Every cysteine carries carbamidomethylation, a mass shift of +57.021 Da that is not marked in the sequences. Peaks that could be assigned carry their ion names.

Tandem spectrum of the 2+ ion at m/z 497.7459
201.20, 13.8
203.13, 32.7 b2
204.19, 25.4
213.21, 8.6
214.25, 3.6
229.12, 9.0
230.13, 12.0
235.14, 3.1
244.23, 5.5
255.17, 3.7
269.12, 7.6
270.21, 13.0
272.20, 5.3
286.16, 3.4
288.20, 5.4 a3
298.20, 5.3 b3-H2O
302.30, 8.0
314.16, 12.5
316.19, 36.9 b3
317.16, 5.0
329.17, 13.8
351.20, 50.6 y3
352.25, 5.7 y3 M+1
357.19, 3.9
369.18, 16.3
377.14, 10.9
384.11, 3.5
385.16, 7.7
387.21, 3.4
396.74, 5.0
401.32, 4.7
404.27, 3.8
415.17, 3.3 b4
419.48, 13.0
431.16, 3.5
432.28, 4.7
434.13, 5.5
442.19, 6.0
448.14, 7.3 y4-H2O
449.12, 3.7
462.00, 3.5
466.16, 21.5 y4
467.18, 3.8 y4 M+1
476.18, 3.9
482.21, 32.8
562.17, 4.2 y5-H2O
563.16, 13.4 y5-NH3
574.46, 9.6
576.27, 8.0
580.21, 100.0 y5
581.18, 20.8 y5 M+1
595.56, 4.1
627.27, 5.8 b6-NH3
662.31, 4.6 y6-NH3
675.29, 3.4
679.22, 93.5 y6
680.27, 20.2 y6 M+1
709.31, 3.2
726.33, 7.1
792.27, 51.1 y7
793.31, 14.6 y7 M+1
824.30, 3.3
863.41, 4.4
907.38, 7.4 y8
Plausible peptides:
1. SDLVNDFGK: very high
Error: +0.5 ppm; Share of listed intensity explained: 60%; Bonds covered: 6 of 8; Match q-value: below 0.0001; From protein: Pulcherriminic acid synthase (cypX, O34926); Location: 125-133; Organism: Bacillus subtilis

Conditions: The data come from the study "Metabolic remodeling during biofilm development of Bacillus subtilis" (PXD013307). The sample is from Bacillus subtilis subsp. subtilis NCIB 3610 = ATCC 6051 = DSM 10. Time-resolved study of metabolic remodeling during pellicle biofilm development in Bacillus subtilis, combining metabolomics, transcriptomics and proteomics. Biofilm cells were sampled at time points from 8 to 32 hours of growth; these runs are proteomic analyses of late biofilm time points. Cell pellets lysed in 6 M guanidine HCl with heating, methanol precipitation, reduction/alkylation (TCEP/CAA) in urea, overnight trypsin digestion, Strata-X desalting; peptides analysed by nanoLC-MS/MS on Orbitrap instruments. Protease for the digest: trypsin. Fragmented by HCD. Fragment m/z values are accurate only to about 0.5.